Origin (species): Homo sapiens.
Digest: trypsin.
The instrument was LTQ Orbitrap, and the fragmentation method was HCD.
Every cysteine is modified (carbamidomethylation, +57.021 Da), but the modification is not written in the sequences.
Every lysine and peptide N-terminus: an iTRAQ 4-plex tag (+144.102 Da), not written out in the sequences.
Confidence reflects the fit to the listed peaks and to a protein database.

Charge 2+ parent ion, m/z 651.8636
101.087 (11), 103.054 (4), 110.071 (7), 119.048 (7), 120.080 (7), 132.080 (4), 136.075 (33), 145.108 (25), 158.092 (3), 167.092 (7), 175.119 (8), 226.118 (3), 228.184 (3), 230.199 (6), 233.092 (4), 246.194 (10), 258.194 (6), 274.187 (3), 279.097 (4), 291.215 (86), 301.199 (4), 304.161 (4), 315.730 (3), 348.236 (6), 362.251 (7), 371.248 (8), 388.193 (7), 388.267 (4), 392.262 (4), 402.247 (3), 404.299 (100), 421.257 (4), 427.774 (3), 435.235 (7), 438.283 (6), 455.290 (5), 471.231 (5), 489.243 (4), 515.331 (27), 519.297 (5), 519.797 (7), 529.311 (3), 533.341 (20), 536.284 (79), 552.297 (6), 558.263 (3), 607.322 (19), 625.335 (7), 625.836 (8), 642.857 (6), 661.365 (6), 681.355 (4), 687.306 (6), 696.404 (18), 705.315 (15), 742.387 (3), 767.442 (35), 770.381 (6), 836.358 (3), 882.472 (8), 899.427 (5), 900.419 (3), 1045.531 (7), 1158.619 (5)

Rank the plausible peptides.
1. LYDAYELK 99%

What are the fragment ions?
y2 (404.299), y1 (291.215), b3 (536.284), y5 (767.442), imm Y (136.075), y3-H2O (515.331), tag ion (145.108), y3 (533.341), b4 (607.322), y4 (696.404), y6 (882.472), y7 (1045.531), a1 (230.199), b1 (258.194), precursor-H2O 2+ (642.857), b5 (770.381), b6 (899.427), int. YD (279.097), b2 (421.257), y1-NH3 (274.187), a5 (742.387)

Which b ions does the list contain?
b1, b2, b3, b4, b5 and b6.